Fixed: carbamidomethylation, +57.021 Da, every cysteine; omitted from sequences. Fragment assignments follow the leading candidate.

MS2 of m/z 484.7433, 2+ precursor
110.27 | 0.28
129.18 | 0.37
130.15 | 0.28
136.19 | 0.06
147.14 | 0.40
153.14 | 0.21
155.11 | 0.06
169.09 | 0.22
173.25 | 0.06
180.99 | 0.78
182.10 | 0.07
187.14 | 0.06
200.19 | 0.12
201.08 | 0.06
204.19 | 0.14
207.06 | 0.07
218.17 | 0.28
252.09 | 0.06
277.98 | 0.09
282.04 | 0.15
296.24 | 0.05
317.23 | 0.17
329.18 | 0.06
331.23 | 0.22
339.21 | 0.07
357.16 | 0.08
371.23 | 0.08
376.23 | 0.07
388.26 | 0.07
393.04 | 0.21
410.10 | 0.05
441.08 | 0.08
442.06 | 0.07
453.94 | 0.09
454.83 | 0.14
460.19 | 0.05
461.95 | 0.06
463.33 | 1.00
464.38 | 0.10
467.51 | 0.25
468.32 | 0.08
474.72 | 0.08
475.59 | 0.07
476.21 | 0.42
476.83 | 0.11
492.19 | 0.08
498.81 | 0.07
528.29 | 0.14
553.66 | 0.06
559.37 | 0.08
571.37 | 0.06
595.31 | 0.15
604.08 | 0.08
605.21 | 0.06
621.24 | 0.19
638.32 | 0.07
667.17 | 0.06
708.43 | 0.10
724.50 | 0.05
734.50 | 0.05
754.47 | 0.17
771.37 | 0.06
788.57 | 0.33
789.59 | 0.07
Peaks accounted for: 147.14 (y1), 218.17 (y2), 331.23 (y3), 559.37 (y5), 788.57 (y7), 180.99 (b1), 410.10 (b3), 638.32 (b5), 129.18 (y1-18), 200.19 (y2-18), 771.37 (y7-17), 393.04 (b3-17), 492.19 (b4-17), 621.24 (b5-17), 153.14 (a1), 789.59 (y7 iso1)
Peptide: [Carbamyl]-HNDVELAK - 0.90
Modified residues: carbamylation on the N-terminus; Formula: C40H65N13O15; Calculated monoisotopic mass: 967.4723 Da; Precursor mass error: -0.3 ppm; Intensity explained: 37%; Measured neutral mass: 967.472 Da; Order not fixed by the main ion series: N2-D3, V4-E5

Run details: Organism of origin: Methylorubrum extorquens PA1. Sample conditions: strain: PA1; material: bacterial cells. The proteins had been digested by trypsin. Acquisition: HCD on Orbitrap Fusion. MS2 resolution: low (0.5 m/z tolerance).